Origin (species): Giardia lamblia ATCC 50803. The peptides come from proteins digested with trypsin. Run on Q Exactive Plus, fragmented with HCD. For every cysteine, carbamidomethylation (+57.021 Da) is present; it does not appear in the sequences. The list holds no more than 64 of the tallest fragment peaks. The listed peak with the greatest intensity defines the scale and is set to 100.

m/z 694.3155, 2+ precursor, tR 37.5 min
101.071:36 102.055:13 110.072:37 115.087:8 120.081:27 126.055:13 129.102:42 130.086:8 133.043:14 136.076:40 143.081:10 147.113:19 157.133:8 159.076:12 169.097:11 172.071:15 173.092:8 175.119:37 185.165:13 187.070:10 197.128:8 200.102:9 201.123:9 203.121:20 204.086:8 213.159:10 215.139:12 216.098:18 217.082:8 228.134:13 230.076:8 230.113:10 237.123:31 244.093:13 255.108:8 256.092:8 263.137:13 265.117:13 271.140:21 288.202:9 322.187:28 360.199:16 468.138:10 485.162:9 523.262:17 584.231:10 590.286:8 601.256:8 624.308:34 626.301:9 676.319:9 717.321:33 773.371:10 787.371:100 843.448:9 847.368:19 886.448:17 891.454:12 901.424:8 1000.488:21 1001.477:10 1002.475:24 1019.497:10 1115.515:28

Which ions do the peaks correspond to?
175.119,y1
360.199,y3
523.262,y4
624.308,y5
787.371,y6
886.448,y7
1000.488,y8
1115.515,y9
172.071,b2
601.256,b6
255.108,b3-H2O
256.092,b3-NH3
485.162,b5-NH3
584.231,b6-NH3
847.368,b8-H2O
101.071,imm Q
136.076,imm Y

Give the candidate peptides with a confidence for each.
{"NGTDNVYTYGQR": "very high, 99%"}

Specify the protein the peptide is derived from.
Uncharacterized protein (GL50803_0015445, D3KH10, Giardia intestinalis), residues 207 to 218.

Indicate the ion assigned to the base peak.
m/z 787.371: y6, the last 6 residues (YTYGQR), charge 1+.